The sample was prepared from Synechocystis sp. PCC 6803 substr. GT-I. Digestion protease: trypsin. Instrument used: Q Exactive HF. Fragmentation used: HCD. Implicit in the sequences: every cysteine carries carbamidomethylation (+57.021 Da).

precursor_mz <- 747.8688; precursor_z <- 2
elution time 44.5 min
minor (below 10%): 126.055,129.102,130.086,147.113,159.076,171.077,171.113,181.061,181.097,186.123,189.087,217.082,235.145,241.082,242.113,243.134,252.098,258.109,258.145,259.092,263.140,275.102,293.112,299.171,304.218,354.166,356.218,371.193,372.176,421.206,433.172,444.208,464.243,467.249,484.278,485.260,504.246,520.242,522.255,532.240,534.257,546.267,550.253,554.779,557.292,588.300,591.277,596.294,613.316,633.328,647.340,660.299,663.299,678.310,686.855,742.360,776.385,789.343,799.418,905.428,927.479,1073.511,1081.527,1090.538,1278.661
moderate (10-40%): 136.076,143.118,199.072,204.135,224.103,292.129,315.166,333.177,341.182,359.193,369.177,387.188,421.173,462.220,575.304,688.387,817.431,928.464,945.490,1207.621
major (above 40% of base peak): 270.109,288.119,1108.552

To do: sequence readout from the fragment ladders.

Charge 2+ and m/z 747.8688 put the neutral mass of the precursor at 1493.723 Da.

y series | from C-terminus | start H2O + H+ (19.018):
y1 147.113: +128.095 = K
y2 204.135: +57.022 = G
y3 333.177: +129.042 = E
y4 462.220: +129.043 = E
y5 575.304: +113.084 = L/I
y6 688.387: +113.083 = L/I
y7 817.431: +129.044 = E
y8 945.490: +128.059 = Q
y9 1108.552: +163.062 = Y
y10 1207.621: +99.069 = V
y11 1278.661: +71.040 = A
Whole peptide (MH+) minus the last y ion: 216.07 = perhaps D + T, or E + S (order unknown)

b series read N-terminus first; origin at a proton (1.007):
b2 217.082: +216.075 = perhaps D + T, or E + S (order unknown)
b3 288.119: +71.037 = A
b4 387.188: +99.069 = V
b5 550.253: +163.065 = Y
b6 678.310: +128.057 = Q

Result: {216.075}AVYQELLEEGK, incomplete where a mass is shown. Read L as L or I.

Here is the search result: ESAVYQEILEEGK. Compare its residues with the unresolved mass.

The gap of 216.075 is ES, calculated 216.075.
Whole peptide: calculated 1493.725 Da, measured 1493.723.

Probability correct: 99%
Interpreted peaks: y9 1108.552; b3 288.119; b3-H2O 270.109; y7 817.431; y8 945.490; y5 575.304; b4-H2O 369.177; y4 462.220; imm(Y) 136.076; y6 688.387; y2 204.135; b2-H2O 199.072; y8-NH3 928.464; y3 333.177; y10 1207.621; a4 359.193; int. YQ 292.129; b4 387.188; int. AV-CO 143.118; y3-H2O 315.166; int. YQE 421.173; b2 217.082; y4-H2O 444.208; y11 1278.661; a2 189.087; int. YQEI 534.257; b5-H2O 532.240; y8-H2O 927.479; y7-H2O 799.418; int. QE 258.109; int. EI 243.134; int. QEI 371.193; y9-H2O 1090.538; b7-H2O 789.343; int. VY-CO 235.145; y1-H2O 129.102; int. SAV 258.145; y8-H2O^2 464.243; int. VYQE 520.242; y9^2 554.779; y9-NH3^2 546.267; y1 147.113; int. LEE 372.176; int. AV 171.113; int. LEE-H2O 354.166; int. EIL 356.218; b5 550.253; a5 522.255; b6-H2O 660.299; y2-H2O 186.123; int. SA 159.076; int. VY 263.140; b6 678.310; y1-NH3 130.086; y5-H2O 557.292; int. EE 259.092; int. EILE 485.260; int. QEIL 484.278; int. EE-H2O 241.082; int. SAVY 421.206